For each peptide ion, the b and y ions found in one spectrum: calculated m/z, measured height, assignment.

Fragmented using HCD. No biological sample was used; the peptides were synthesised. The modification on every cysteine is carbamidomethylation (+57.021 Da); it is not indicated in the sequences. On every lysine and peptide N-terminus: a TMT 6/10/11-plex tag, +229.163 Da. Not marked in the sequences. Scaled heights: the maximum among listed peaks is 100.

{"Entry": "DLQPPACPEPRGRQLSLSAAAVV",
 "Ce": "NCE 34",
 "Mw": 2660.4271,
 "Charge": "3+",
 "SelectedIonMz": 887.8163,
 "ions": [[118.086,3,"y1"],[217.155,11,"y2"],[345.197,63,"b1"],[458.281,34,"b2"],[586.340,100,"b3"],[683.393,5,"b4"],[712.920,68,"y14 2+"],[745.885,5,"b11 2+"],[774.396,3,"b12 2+"],[825.968,5,"y16 2+"],[851.482,13,"b6"],[905.983,3,"y17 2+"],[916.475,5,"b14 2+"],[990.028,5,"y19 2+"],[1038.555,45,"y20 2+"],[1102.584,8,"y21 2+"],[1108.566,8,"b8"],[1114.658,5,"y11"],[1159.126,29,"y22 2+"],[1223.147,5,"b21 2+"],[1237.608,11,"b9"],[1424.833,5,"y14"]]}

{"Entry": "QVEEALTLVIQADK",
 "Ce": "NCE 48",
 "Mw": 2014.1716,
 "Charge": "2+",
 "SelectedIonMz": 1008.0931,
 "ions": [[358.229,100,"b1"],[376.276,39,"y1"],[457.297,28,"b2"],[491.303,6,"y2"],[562.340,6,"y3"],[586.340,33,"b3"],[690.398,3,"y4"],[715.382,37,"b4"],[786.419,26,"b5"],[803.482,2,"y5"],[899.504,9,"b6"],[1000.551,4,"b7"]]}

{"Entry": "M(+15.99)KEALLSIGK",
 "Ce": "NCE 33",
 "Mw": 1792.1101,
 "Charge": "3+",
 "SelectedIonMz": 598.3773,
 "ions": [[273.694,2,"y3 2+"],[367.735,3,"b2 2+"],[376.276,14,"y1"],[377.206,4,"b1"],[432.257,17,"b3 2+"],[433.297,84,"y2"],[467.775,28,"b4 2+"],[524.317,61,"b5 2+"],[546.381,40,"y3"],[580.859,80,"b6 2+"],[624.375,48,"b7 2+"],[633.413,100,"y4"],[680.917,16,"b8 2+"],[708.963,15,"y9 2+"],[746.497,39,"y5"],[859.581,9,"y6"],[930.619,6,"y7"],[1247.743,2,"b7"]]}